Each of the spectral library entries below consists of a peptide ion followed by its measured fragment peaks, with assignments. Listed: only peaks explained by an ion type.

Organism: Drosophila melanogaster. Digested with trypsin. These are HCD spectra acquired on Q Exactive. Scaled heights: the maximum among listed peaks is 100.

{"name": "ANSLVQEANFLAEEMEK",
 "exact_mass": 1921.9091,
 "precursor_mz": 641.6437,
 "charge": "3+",
 "peaks": [[101.071,14,"Q immonium"],[102.055,14,"E immonium"],[120.081,100,"F immonium"],[129.102,20,"y1-H2O"],[147.113,18,"y1"],[169.061,12,"b2-NH3"],[185.128,10,"internal-LA"],[186.087,30,"b2"],[201.087,15,"internal-EA"],[201.123,13,"internal-SL"],[228.134,10,"internal-VQ"],[255.109,21,"b3-H2O"],[258.108,9,"internal-QE"],[258.145,15,"y2-H2O"],[273.119,19,"b3"],[276.155,15,"y2"],[330.129,19,"internal-AEE"],[368.191,13,"b4-H2O"],[407.196,20,"y3"],[536.238,18,"y4"],[665.280,23,"y5"],[736.316,78,"y6"],[849.399,30,"y7"]]}
Confidence: high

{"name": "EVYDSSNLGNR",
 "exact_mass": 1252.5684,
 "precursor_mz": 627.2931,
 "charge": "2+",
 "peaks": [[102.055,10,"a1"],[136.076,100,"Y immonium"],[175.119,19,"y1"],[201.124,88,"a2"],[211.108,11,"b2-H2O"],[229.118,26,"b2"],[251.104,7,"internal-YD-CO"],[279.098,20,"internal-YD"],[346.183,28,"y3"],[459.267,11,"y4"],[573.308,13,"y5"],[660.344,25,"y6"],[747.375,63,"y7"],[844.389,7,"y8-H2O"],[862.402,51,"y8"],[1007.455,5,"y9-H2O"],[1025.466,56,"y9"]]}
Confidence: high